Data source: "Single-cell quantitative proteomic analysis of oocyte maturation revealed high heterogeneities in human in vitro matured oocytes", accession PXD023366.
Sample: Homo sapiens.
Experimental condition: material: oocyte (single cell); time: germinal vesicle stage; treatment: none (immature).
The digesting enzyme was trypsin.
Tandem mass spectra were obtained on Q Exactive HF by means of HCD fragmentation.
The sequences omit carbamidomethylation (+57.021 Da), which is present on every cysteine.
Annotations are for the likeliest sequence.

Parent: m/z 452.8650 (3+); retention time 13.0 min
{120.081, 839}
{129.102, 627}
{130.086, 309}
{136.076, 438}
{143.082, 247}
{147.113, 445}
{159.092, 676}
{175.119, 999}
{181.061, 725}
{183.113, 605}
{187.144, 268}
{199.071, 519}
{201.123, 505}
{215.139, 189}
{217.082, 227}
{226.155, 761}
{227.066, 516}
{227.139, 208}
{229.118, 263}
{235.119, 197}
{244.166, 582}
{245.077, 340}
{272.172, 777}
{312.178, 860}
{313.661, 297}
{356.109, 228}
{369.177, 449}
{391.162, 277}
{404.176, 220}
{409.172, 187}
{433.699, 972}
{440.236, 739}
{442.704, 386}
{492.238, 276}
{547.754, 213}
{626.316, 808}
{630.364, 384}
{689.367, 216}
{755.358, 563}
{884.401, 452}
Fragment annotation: immonium W (159.09) | y1 (175.12) | internal EV-CO (201.12) | a2 (217.08) | b2-H2O (227.07) | internal EV (229.12) | b2 (245.08) | y2 (312.18) | y4++ (313.66) | b3-H2O (356.11) | y5-H2O++ (369.18) | y6-H2O++ (433.70) | y3 (440.24) | y6++ (442.70) | y7++ (492.24) | y8-H2O++ (547.75) | y4 (626.32) | y5 (755.36) | y6 (884.40)
Proposed sequence: EDEVEEWQHR
Estimated confidence: 99%
Mods: none; Mass error: -0.8 ppm; Bond coverage: 8 of 9; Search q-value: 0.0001; Species: Homo sapiens; Measured neutral mass: 1355.573 Da; Order not fixed by the main ion series: E1-D2